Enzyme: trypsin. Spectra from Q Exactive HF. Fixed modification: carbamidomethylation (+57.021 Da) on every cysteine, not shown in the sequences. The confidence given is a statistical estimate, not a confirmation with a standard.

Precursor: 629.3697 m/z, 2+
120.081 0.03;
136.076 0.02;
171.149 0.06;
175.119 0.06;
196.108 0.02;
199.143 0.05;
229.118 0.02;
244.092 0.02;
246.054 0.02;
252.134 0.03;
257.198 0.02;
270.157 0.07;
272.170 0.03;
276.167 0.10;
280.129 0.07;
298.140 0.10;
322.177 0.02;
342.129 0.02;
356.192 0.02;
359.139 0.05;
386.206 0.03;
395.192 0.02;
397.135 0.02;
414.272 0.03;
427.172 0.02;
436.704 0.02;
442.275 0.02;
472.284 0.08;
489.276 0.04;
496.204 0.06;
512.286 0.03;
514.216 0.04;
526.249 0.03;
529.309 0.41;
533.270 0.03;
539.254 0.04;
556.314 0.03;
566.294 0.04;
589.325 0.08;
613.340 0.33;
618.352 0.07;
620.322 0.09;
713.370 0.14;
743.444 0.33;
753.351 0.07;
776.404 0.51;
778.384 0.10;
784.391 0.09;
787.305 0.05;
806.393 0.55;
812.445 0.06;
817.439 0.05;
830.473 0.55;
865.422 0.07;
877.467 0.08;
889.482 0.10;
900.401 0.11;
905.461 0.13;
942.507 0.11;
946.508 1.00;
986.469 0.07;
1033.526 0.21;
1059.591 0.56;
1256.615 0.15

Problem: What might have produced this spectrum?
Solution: VVIGLYGNAVPR, 99%

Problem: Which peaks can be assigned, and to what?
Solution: 946.508 y9, 1059.591 y10, 776.404 y7, 613.340 y6, 889.482 y8, 175.119 y1, 171.149 a2, 199.143 b2, 556.314 y5, 272.170 y2, 442.275 y4, 136.076 imm(Y)

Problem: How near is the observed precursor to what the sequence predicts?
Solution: m/z (calc) = 629.3693; error = +0.6 ppm.